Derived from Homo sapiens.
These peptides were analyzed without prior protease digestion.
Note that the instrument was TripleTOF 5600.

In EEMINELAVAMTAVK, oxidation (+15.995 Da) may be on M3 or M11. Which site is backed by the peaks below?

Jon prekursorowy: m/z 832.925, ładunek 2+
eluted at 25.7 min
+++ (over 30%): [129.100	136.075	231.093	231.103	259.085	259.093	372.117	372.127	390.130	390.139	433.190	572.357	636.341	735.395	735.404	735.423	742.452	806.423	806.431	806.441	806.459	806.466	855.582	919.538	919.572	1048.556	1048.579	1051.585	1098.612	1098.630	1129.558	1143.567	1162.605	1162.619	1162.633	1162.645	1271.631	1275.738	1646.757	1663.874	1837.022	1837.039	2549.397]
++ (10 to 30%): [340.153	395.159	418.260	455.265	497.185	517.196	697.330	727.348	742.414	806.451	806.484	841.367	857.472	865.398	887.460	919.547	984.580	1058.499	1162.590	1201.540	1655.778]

Result: site M11, EEMINELAVAM[Oxidation]TAVK. The signal assigned to b3 at 390.130, y6 at 636.341 and y7 at 735.404 is compatible with M11 and not with M3.

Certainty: 99%
Labelled peaks: 129.100 -> y1-H2O; 231.093 -> a2; 259.093 -> b2; 372.127 -> b3-H2O; 390.130 -> b3; 418.260 -> y4; 636.341 -> y6; 735.404 -> y7; 742.452 -> y8-CH4SO; 806.441 -> y8; 841.367 -> b7-H2O; 919.538 -> y9; 984.580 -> y10-CH4SO; 1048.579 -> y10; 1098.612 -> y11-CH4SO; 1162.619 -> y11; 1275.738 -> y12